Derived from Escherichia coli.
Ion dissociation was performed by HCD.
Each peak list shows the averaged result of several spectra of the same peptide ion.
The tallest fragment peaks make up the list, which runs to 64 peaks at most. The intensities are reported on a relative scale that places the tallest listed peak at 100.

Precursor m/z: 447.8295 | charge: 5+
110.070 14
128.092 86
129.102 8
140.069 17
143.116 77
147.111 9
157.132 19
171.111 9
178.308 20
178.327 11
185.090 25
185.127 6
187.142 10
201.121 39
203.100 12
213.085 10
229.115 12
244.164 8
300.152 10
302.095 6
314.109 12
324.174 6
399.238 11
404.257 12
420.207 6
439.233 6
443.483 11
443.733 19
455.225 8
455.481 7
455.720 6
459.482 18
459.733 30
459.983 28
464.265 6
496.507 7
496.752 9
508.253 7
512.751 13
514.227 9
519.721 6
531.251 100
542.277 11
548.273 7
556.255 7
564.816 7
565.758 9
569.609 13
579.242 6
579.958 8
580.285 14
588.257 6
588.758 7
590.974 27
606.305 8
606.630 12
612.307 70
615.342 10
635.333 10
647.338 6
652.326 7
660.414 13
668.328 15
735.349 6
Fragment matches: 147.111 y1+, 404.257 y3+, 647.338 y5+, 324.174 y5++, 519.721 y8++, 588.257 y9++, 579.958 y14+++, 612.307 y15+++, 171.111 b2+, 300.152 b3+, 129.102 y1-H2O+, 556.255 y9-CH4SO++, 579.242 y9-H2O++, 143.116 a2+, 660.414 int PLRPPV, 110.070 immonium H, 580.285 y14+++ isotope, 588.758 y9++ isotope
Proposed peptide: GLETPLRPPVHEM[Oxidation]DNETRK (99%)
Chemical formula: C94H155N29O32S | Matched intensity: 28% | Bonds covered: 9 of 18 | Species: Escherichia coli | Residues whose order the peaks leave open: G1-L2, L6-V10, E12-D14, N15-E16, T17-R18